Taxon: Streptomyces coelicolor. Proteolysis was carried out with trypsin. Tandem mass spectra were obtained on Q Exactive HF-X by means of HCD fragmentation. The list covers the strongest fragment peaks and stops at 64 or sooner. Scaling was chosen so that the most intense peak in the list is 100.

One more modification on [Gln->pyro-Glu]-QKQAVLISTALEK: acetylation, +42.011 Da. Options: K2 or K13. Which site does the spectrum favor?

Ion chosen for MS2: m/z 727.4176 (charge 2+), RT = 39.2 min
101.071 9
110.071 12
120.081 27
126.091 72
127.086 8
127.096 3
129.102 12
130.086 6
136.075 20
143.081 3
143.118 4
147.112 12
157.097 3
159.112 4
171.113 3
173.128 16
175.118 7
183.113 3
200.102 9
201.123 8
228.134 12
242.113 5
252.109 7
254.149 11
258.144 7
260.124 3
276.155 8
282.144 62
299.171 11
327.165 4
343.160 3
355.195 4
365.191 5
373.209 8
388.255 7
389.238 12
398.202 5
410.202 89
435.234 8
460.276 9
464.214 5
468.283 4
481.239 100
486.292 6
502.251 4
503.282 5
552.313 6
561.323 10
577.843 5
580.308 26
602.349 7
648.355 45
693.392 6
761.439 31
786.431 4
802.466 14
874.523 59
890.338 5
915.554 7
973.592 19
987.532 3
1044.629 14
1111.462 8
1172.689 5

The fragment evidence, b2 at 282.144, b3 at 410.202 and b4 at 481.239, agrees with K2 but not with K13. The site is K2: [Gln->pyro-Glu]-QK[Acetyl]QAVLISTALEK.

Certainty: 0.99
Assignments: immonium Q 101.07; immonium K(ac)-NH3 126.09; immonium K(ac)-NH3 isotope 127.10; y1-H2O 129.10; y1-NH3 130.09; immonium K(ac) 143.12; y1 147.11; int AV 171.11; int IS-CO 173.13; int IS-H2O 183.11; int QA 200.10; int IS 201.12; int STA-H2O 242.11; a2 254.15; y2-H2O 258.14; int STA 260.12; y2 276.16; b2 282.14; int K[Acetyl]Q 299.17; int ISTA 373.21; y3 389.24; b3 410.20; y4 460.28; b4-NH3 464.21; b4 481.24; a5 552.31; y5 561.32; y11-H2O 2+ 577.84; b5 580.31; y6 648.36; b6 693.39; y7 761.44; y8 874.52; y9 973.59; y10 1044.63; y11 1172.69